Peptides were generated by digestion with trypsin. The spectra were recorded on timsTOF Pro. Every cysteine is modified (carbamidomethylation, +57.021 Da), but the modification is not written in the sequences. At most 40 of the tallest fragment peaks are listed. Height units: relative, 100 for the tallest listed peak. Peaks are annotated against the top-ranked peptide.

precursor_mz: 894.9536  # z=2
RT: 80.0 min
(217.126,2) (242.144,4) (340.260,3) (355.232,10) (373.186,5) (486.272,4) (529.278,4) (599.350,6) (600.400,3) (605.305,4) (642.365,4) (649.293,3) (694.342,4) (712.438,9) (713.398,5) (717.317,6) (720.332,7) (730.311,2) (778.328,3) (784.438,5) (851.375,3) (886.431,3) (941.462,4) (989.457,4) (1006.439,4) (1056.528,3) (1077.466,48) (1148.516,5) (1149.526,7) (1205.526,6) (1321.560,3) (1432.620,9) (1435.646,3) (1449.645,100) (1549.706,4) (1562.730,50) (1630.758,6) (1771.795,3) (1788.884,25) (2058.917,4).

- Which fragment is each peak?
  605.305 y5 | 720.332 y6 +D | 851.375 y7 +M | 1077.466 y9 +PE | 1205.526 y10 +Q | 1449.645 y12 +PF | 1562.730 y13 +L | 340.260 b3 +LLL | 712.438 b6 +PFQ | 1432.620 y12-NH3 | 886.431 prec-NH3++ | 373.186 PFQ internal | 486.272 LPFQ internal

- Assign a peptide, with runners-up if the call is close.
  {"LLLPFQPEMDGCIQK": "99%"}

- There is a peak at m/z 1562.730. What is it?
  At m/z 1562.730: y13, corresponding to the last 13 residues (LPFQPEMDGCIQK), charge 1+.

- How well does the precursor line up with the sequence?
  Calculated m/z: 894.9548; error: -1.3 ppm.

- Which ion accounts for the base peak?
  That peak, m/z 1449.645, is y12: the last 12 residues (PFQPEMDGCIQK), charge 1+.

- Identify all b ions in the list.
  b3 and b6.